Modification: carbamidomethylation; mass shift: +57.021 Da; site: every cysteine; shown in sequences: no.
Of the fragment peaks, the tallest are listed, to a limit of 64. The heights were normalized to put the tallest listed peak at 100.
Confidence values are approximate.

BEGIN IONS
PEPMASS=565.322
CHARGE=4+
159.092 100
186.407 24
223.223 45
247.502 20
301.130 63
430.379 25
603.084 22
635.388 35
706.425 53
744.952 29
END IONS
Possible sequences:
#1 IGGWIEDVRDIGKLAFVTIR 60%
#2 another sequence or form 40%
Neutral mass: 2257.259 Da
Ion assignments: y5 635.39 | y6 706.43 | internal-GGW 301.13 | imm. W 159.09

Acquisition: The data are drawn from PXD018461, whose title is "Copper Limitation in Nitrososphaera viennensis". Sample: Nitrososphaera viennensis EN76. Sample details: strain: EN76; material: cells; treatment: copper limitation (TETA chelator); time: 13 days; extract: TRIzol protein extract. Digestion: trypsin. Tandem mass spectra were obtained on Q Exactive Plus. These are deconvoluted peaks, so an ion of higher charge, the precursor included, can appear at its 1+ m/z.